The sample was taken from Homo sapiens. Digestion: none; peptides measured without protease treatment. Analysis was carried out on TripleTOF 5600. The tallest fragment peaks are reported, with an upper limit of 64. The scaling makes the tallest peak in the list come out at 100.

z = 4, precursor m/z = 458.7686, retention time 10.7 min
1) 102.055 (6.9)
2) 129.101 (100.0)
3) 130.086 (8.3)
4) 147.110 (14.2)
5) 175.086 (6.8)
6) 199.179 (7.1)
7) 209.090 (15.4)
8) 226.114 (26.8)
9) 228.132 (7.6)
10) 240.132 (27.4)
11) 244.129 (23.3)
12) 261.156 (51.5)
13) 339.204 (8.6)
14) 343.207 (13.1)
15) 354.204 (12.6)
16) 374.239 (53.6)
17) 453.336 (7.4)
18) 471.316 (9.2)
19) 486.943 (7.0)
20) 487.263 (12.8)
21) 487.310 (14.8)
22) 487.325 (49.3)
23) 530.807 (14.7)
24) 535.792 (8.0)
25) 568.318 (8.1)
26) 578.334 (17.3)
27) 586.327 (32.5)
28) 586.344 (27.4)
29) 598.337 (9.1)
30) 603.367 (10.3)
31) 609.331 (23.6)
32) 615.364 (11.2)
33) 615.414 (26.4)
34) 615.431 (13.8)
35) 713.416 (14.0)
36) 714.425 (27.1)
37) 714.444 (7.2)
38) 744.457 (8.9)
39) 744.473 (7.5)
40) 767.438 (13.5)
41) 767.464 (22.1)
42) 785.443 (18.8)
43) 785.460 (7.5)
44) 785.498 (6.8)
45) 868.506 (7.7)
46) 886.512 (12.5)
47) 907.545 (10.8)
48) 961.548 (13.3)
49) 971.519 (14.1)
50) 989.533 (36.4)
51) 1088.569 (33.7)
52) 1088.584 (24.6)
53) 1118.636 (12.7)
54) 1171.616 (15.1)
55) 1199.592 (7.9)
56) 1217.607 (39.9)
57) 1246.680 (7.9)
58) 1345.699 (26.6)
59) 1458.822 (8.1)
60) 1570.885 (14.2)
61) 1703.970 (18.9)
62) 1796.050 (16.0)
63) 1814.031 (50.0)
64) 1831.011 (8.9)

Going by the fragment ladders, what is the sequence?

The precursor appears at m/z 458.7686 with charge 4+; its neutral mass is 1831.045 Da.

With water plus a proton (19.018) as the starting point, the y ladder from the C-terminus reads:
y1 147.110: +128.092 = K
y2 261.156: +114.046 = N
y3 374.239: +113.083 = L/I
y4 487.325: +113.086 = L/I
y5 615.414: +128.089 = K
y6 744.457: +129.043 = E
y? 1118.636: +374.179 = an open gap
Gap between the last y ion and the whole peptide (MH+): 713.42 = an open gap

The b series goes from the N-terminus, and its starting value is a proton (1.007):
b? 343.207: +342.200 = a gap that may be R + W (this step gives no order)
b? 471.316: +128.109 = K
b? 586.327: +115.011 = D
b? 714.425: +128.098 = K
b? 785.460: +71.035 = A
b? 886.512: +101.052 = T
b? 989.533: +103.021 = C
b? 1088.584: +99.051 = V
b? 1217.607: +129.023 = E
b? 1345.699: +128.092 = K

Reading, N- to C-terminus: <gap 342.200>KDKATCVEKLLNK (unresolved stretches are given as masses). Leu and Ile weigh the same, so both are written L.

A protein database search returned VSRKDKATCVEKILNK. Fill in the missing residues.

342.200 Da is VSR, whose residues add up to 342.202.
Total: 1831.035 Da calculated, 1831.045 Da from the precursor.

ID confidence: 99%
Annotation: y1 (147.110), y2 (261.156), y3 (374.239), y4 (487.325), y5 (615.414), y6 (744.457), y10 (1118.636), y11 (1246.680), y15(3+) (578.334), b3 (343.207), b4 (471.316), b5 (586.327), b6 (714.425), b7 (785.460), b8 (886.512), b9 (989.533), b10 (1088.584), b11 (1217.607), b11(2+) (609.331), b12 (1345.699), b13 (1458.822), b13(3+) (486.943), y1-H2O (129.101), y1-NH3 (130.086), y2-NH3 (244.129), y11-NH3(2+) (615.364), b5-H2O (568.318), b7-H2O (767.464), b8-H2O (868.506), b9-H2O (971.519), b10-H2O(2+) (535.792), b11-H2O (1199.592), int. LN (228.132), int. SRKD (487.263), immonium E (102.055)